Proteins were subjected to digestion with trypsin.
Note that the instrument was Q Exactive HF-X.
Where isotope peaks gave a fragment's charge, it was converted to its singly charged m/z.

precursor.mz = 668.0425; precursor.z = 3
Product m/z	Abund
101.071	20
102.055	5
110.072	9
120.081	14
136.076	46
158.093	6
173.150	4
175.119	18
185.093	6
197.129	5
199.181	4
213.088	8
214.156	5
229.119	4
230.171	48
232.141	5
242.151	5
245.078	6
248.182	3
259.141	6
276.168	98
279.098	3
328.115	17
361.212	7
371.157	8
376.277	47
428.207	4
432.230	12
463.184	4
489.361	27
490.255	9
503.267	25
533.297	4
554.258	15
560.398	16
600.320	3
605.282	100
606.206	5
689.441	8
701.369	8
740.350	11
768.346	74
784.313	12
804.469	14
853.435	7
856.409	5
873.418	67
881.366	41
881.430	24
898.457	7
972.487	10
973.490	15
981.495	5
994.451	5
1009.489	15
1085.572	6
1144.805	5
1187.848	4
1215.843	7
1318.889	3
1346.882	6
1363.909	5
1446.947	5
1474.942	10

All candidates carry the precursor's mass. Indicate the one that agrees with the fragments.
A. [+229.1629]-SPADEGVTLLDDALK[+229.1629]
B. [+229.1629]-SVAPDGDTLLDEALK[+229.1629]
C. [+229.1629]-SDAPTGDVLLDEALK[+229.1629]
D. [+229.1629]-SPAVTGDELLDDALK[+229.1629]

[+229.1629]-SDAPTGDVLLDEALK[+229.1629], candidate C.

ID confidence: 99%
Peaks accounted for: 376.28 [y1]; 489.36 [y2]; 560.40 [y3]; 689.44 [y4]; 804.47 [y5]; 432.23 [b2]; 503.27 [b3]; 600.32 [b4]; 701.37 [b5]; 873.42 [b7]; 972.49 [b8]; 1085.57 [b9]; 371.16 [int(PTGD)]; 102.06 [imm. E]; 230.17 [tag ion]